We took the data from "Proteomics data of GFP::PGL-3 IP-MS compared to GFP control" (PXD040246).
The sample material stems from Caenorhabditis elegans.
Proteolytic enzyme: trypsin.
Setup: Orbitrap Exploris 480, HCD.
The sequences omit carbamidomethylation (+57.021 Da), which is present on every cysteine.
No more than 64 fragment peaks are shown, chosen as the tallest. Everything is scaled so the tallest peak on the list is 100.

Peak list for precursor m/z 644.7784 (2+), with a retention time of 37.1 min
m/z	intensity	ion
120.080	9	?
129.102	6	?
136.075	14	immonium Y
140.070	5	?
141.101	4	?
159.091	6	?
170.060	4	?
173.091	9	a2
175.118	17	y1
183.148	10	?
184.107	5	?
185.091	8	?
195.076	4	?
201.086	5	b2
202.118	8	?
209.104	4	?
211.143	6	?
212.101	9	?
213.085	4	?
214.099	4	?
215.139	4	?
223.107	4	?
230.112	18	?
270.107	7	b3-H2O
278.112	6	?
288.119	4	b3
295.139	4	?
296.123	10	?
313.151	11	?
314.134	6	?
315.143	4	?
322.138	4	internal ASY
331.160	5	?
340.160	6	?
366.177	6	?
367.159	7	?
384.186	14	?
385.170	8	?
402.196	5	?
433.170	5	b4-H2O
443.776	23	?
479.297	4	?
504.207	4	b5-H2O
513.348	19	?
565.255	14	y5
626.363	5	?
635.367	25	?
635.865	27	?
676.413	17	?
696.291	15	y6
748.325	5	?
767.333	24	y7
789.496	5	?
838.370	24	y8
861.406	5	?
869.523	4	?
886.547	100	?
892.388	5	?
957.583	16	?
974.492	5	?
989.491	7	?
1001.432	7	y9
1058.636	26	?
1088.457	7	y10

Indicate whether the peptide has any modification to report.
No.

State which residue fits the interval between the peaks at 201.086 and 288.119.
With a residue mass of 87.032, serine (S) matches the gap of 87.033.

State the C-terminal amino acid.
It is arginine (R).

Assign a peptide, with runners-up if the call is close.
#1 EASYAAMGAMMR: almost certain, 99%